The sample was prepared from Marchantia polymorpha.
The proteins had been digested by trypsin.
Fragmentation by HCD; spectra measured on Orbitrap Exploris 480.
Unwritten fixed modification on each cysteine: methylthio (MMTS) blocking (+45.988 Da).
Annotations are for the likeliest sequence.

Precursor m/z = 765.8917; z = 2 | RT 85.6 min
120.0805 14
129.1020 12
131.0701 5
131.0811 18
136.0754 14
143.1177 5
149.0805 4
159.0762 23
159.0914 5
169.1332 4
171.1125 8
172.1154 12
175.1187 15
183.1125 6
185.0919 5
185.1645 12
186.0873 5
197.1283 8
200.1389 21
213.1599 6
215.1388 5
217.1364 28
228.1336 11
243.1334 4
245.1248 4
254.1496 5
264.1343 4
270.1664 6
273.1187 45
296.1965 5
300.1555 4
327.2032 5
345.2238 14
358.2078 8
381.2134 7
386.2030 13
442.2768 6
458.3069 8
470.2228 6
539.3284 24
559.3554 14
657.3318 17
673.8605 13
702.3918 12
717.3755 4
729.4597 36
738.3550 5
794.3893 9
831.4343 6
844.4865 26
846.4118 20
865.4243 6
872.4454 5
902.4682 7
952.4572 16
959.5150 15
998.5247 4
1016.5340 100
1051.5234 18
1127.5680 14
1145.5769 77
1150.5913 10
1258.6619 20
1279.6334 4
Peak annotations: 175.1187 (y1 +R); 345.2238 (y3 +GL); 458.3069 (y4 +L); 559.3554 (y5 +T); 729.4597 (y7 +GL); 844.4865 (y8 +D); 959.5150 (y9 +D); 1016.5340 (y10 +G); 1145.5769 (y11 +E); 1258.6619 (y12 +L); 159.0762 (b2 +SA); 273.1187 (b3 +N); 386.2030 (b4 +L); 998.5247 (y10-H2O); 1127.5680 (y11-H2O); 131.0811 (a2); 245.1248 (a3); 358.2078 (a4); 143.1177 (internal-GL-CO); 171.1125 (internal-GL); 186.0873 (internal-AN); 197.1283 (internal-LT-H2O); 200.1389 (internal-NL-CO); 215.1388 (internal-LT); 228.1336 (internal-NL); 243.1334 (internal-LE); 300.1555 (internal-LEG)
ID: SANLEGDDGLTLGLR [almost certain]
Mass error: +0.2 ppm | Share of listed intensity explained: 60% | Residues the ladder does not order: S1-A2, G9-L10, G13-L14